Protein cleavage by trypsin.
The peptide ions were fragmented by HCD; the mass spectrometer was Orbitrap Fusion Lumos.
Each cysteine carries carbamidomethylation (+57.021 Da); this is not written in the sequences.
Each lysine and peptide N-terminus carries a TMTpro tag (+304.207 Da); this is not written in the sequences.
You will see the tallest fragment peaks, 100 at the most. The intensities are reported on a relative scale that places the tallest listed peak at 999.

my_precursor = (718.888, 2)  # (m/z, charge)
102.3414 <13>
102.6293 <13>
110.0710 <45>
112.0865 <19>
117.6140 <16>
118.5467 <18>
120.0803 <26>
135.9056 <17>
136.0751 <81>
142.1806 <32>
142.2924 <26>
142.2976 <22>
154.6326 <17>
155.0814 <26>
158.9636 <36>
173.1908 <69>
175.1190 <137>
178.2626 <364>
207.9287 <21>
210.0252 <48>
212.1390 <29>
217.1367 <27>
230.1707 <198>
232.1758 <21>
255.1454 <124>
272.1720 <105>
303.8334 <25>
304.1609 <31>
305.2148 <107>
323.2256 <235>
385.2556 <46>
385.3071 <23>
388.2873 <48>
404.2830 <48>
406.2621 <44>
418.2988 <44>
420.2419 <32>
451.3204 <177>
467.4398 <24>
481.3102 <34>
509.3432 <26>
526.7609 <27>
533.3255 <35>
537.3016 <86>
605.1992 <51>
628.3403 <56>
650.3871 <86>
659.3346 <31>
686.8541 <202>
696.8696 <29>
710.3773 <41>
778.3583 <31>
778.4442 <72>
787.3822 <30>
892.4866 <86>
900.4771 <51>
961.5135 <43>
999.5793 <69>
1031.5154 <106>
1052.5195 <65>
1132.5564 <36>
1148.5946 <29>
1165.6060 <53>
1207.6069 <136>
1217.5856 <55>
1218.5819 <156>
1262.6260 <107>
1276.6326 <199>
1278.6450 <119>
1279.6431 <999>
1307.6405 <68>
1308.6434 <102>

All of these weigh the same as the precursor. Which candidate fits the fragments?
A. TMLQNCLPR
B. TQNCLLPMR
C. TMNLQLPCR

A, which is TMLQNCLPR.

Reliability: near certain, 99%
Labelled peaks:
m/z 175.1190: y1
m/z 272.1720: y2
m/z 385.2556: y3
m/z 659.3346: y5
m/z 787.3822: y6
m/z 900.4771: y7
m/z 1031.5154: y8
m/z 406.2621: b1
m/z 537.3016: b2
m/z 650.3871: b3
m/z 778.4442: b4
m/z 892.4866: b5
m/z 1052.5195: b6
m/z 1165.6060: b7
m/z 255.1454: y2-17
m/z 710.3773: parent-17^2
m/z 112.0865: imm R-17
m/z 305.2148: tag ion